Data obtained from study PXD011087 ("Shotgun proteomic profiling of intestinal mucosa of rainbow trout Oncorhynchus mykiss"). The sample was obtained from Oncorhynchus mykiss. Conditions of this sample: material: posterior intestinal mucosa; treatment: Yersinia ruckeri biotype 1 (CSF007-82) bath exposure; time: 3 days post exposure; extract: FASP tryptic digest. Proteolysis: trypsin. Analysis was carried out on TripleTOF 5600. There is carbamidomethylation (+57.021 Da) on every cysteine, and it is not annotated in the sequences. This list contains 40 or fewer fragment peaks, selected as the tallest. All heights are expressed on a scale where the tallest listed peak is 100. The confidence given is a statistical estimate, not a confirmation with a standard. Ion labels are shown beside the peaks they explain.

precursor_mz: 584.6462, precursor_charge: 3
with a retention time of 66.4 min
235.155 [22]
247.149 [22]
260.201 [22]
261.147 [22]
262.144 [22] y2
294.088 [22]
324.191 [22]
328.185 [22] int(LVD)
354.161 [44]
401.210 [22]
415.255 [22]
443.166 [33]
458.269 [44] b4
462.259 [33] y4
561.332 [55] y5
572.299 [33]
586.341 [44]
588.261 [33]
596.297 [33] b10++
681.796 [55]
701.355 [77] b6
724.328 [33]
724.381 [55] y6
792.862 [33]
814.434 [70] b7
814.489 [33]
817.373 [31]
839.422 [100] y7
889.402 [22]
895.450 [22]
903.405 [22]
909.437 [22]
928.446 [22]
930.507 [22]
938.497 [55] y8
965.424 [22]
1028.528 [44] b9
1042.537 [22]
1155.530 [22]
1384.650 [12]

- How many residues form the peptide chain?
  Number of residues: 15.

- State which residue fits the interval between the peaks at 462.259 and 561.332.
  They sit 99.073 apart, and that matches valine (V) (residue mass 99.068).

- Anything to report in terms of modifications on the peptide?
  No reportable modification.

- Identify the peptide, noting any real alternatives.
  RSTLNELVDYVTVSR
Certainty: 0.99